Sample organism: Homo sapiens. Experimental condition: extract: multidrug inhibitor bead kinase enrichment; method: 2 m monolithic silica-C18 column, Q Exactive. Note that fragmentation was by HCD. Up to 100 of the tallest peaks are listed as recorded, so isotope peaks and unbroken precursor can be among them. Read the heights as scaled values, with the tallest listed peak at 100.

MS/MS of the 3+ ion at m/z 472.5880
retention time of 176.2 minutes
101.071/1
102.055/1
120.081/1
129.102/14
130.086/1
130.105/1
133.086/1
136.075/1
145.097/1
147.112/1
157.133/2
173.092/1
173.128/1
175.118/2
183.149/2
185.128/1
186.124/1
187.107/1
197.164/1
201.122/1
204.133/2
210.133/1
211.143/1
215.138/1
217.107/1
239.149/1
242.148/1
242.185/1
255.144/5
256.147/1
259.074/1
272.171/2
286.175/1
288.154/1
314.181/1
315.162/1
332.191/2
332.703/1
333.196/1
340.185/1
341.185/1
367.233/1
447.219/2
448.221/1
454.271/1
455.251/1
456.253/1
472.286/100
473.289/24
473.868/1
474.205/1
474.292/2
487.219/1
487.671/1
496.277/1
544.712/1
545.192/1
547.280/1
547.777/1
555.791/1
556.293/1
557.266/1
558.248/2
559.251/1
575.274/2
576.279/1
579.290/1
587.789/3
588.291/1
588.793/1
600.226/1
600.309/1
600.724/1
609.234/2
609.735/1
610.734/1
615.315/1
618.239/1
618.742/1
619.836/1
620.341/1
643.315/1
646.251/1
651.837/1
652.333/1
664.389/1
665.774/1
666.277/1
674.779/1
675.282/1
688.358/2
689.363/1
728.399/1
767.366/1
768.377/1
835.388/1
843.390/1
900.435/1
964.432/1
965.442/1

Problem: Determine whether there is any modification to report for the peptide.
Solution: Yes, namely oxidation on M6.

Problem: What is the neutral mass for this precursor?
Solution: Taking the proton mass 1.00728 off the m/z and then multiplying by 3 gives 1414.742 Da.

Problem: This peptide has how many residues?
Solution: 12 residues.

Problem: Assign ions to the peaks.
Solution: [(147.112, "y1 +K"), (204.133, "y2 +G"), (332.191, "y3 +Q"), (447.219, "y4 +D"), (575.274, "y5 +Q"), (688.358, "y6 +L"), (835.388, "y7 +M(+15.99)"), (964.432, "y8 +E"), (587.789, "y10++ +PL"), (651.837, "y11++ +K"), (242.185, "b2 +IK"), (728.399, "b6"), (129.102, "y1-H2O"), (130.086, "y1-NH3"), (186.124, "y2-H2O"), (187.107, "y2-NH3"), (314.181, "y3-H2O"), (315.162, "y3-NH3"), (557.266, "y5-H2O"), (558.248, "y5-NH3"), (900.435, "y8-CH4SO"), (474.205, "y8-NH3++"), (555.791, "y10-CH4SO++"), (619.836, "y11-CH4SO++"), (643.315, "y11-NH3++"), (340.185, "PLE internal"), (487.219, "PLEM(+15.99) internal"), (101.071, "immonium Q"), (102.055, "immonium E"), (130.105, "y1-H2O isotope"), (333.196, "y3 isotope"), (341.185, "PLE internal isotope"), (448.221, "y4 isotope"), (556.293, "y10-CH4SO++ isotope"), (559.251, "y5-NH3 isotope"), (576.279, "y5 isotope"), (588.291, "y10++ isotope"), (588.793, "y10++ 2nd isotope"), (620.341, "y11-CH4SO++ isotope"), (652.333, "y11++ isotope"), (689.363, "y6 isotope"), (965.442, "y8 isotope")]

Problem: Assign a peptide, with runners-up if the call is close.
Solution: IKPLEM(+15.99)LQDQGK (almost certain)